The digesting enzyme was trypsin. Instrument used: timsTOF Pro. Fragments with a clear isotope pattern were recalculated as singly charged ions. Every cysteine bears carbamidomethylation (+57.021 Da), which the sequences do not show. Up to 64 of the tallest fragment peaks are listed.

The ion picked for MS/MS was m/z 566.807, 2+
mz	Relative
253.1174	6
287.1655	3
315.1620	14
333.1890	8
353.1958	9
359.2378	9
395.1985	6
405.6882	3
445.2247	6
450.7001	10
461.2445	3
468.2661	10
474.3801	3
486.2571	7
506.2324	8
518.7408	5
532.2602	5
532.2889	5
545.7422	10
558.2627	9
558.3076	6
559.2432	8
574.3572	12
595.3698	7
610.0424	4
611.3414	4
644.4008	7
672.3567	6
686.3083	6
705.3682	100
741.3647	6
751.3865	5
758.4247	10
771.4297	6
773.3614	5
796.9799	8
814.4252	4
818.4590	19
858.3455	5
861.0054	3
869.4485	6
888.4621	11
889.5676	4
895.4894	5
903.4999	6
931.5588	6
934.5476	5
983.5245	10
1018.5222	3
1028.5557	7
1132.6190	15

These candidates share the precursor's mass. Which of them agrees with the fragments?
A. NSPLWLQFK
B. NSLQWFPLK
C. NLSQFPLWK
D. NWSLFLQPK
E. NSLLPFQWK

NSLLPFQWK (E).

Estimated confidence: strong, 95%
Peak labels: 333.1890 y2, 461.2445 y3, 705.3682 y5, 353.1958 y5 2+, 818.4590 y6, 315.1620 b3, 672.3567 b6, 287.1655 a3, 558.3076 p-NH3 2+